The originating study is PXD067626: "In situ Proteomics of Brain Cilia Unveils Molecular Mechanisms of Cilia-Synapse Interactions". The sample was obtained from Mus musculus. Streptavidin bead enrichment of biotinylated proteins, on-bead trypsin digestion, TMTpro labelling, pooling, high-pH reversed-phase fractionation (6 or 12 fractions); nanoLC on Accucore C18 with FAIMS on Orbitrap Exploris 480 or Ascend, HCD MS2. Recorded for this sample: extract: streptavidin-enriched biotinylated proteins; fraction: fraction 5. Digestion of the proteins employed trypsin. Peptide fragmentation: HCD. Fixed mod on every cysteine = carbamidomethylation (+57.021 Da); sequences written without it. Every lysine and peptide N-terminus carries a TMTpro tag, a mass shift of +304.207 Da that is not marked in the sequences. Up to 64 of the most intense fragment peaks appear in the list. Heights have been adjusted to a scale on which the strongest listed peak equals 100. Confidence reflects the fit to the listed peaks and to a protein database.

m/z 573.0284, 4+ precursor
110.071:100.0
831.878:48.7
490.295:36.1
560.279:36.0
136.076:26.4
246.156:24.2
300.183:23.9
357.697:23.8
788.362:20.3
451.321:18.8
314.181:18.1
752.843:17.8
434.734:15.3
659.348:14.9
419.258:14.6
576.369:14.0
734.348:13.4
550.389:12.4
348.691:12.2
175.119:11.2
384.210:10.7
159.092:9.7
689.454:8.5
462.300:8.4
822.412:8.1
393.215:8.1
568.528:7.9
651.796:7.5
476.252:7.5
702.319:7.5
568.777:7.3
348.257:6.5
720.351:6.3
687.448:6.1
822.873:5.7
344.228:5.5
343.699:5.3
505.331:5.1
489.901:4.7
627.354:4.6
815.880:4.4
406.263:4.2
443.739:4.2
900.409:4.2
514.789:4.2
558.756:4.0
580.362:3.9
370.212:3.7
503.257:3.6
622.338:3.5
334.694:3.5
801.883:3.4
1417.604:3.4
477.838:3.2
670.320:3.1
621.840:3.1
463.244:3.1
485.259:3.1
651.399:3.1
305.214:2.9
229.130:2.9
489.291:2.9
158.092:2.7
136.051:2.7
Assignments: none
Proposed peptide: not identified
Measured neutral mass: 2288.084 Da